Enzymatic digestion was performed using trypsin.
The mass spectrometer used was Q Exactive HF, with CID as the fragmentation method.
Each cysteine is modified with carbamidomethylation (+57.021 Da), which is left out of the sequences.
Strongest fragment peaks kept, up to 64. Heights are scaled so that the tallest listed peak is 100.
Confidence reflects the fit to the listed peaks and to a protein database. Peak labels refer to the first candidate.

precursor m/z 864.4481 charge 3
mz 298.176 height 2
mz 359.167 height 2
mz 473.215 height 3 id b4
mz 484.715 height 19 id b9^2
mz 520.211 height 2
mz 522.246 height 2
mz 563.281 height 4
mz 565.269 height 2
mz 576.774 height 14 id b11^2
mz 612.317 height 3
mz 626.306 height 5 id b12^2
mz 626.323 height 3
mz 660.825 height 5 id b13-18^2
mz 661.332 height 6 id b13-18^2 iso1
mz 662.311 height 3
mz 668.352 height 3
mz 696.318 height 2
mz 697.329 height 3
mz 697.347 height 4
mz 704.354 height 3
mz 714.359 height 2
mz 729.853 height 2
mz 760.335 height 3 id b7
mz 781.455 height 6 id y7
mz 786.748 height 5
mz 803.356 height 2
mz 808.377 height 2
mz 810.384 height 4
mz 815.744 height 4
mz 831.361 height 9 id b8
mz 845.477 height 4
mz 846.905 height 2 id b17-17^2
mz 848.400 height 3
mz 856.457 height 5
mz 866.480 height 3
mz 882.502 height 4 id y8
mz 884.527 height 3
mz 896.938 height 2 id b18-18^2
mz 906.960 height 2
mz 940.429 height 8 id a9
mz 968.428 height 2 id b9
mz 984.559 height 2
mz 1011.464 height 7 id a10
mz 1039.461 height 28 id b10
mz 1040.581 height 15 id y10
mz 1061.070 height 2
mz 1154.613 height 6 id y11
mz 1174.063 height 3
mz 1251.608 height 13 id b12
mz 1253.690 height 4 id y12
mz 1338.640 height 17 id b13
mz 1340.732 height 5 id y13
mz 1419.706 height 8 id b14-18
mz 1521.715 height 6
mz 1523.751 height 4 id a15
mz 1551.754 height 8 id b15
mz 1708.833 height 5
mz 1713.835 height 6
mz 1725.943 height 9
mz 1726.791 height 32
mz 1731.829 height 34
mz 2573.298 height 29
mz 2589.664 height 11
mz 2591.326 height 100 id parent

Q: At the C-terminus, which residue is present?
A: Lysine [K].

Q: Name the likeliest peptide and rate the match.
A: FSTHESAAHAIVSVNGTTIEGHVVK
Conf.: 0.99

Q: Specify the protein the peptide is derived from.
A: Nucleolysin TIAR (Tial1, P70318), residues 264 to 288.

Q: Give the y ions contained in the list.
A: y7, y8, y10, y11, y12 and y13.

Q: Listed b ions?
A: b4, b7, b8, b9, b10, b11, b12, b13 and b15.